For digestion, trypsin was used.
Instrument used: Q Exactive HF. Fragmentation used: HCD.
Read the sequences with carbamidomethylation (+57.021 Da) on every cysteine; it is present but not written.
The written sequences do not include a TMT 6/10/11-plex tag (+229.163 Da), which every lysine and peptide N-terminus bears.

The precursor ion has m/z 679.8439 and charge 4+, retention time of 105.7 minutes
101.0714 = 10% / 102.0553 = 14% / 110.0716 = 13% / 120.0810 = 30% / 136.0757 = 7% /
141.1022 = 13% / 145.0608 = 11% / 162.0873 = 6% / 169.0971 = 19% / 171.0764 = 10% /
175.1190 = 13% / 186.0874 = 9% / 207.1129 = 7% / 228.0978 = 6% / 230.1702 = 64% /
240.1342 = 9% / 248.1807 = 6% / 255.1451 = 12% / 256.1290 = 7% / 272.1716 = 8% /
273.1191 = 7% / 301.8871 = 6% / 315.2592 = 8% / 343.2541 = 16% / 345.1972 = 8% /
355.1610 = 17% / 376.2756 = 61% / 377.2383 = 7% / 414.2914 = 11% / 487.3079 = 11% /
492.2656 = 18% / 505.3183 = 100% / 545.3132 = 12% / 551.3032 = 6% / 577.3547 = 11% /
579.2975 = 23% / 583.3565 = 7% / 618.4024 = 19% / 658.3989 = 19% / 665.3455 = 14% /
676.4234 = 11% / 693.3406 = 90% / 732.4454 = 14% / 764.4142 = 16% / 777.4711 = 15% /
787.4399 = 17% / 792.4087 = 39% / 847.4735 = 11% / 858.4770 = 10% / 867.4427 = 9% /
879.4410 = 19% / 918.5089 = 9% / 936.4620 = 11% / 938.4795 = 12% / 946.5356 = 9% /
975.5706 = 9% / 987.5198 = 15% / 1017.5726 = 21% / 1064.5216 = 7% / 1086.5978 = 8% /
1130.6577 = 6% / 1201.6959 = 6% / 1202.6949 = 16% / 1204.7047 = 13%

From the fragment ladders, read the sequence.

The precursor has m/z 679.8439 and charge 4+, which gives a neutral mass of 2715.346 Da.

y-ion ladder, read starting at the C-terminus, from H2O plus a proton (19.018):
y1 376.2756: +357.2578 = K(+229.16)
y2 505.3183: +129.0427 = E
y3 618.4024: +113.0841 = L/I
y4 732.4454: +114.0430 = N
y5 847.4735: +115.0281 = D
y6 918.5089: +71.0354 = A
y8 1086.5978: +168.0889 = a gap that may be A + P (this step gives no order)
From the last y ion to the intact peptide (MH+): 1629.76 = a stretch of undetermined residues

b-ion ladder, read starting at the N-terminus, from a single proton (1.007):
b1 377.2383: +376.2310 = F with the terminal +229.16
b2 492.2656: +115.0273 = D
b3 579.2975: +87.0319 = S
b4 693.3406: +114.0431 = N
b5 792.4087: +99.0681 = V
b6 879.4410: +87.0323 = S
b7 936.4620: +57.0210 = G
b8 1064.5216: +128.0596 = Q

b 1064.5216 plus y 1086.5978 differs from the neutral mass plus two protons by 566.24 = a stretch of undetermined residues

From these steps alone: FDSNVSGQ[gap 566.24][gap 168.0889]ADNLEK. Mass does not tell L from I, so L stands for either.

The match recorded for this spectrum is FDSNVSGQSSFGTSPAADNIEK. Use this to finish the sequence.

Gap 566.24 -> SSFGTS (566.234)
Gap 168.0889 -> PA (168.090)
The peptide's calculated mass is 2715.339 Da.

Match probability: 99%
Assigned peaks: imm. Q at 101.07, imm. E at 102.06, imm. F at 120.08, int. PA-CO at 141.10, int. SG at 145.06, int. PA at 169.10, int. GQ at 186.09, cleaved tag at 230.17, int. PAA at 240.13, int. SPA at 256.13, int. SGQ at 273.12, int. PAAD at 355.16, y1 at 376.28, b1 at 377.24, y2-H2O at 487.31, b2 at 492.27, y2 at 505.32, a3 at 551.30, b3 at 579.30, y3 at 618.40, a4 at 665.35, b4 at 693.34, y4 at 732.45, a5 at 764.41, b5 at 792.41, y5 at 847.47, b6 at 879.44, y6 at 918.51, b7 at 936.46, b8 at 1064.52, y8 at 1086.60
Likely also present: LAYVTPTIPR, 2+, precursor 680.41. Ions: y1 at 175.12, y2 at 272.17, b2 at 414.29, b3 at 577.35, y5 at 583.36, b4 at 676.42, b5 at 777.47, y8 at 946.54, b7 at 975.57, y9 at 1017.57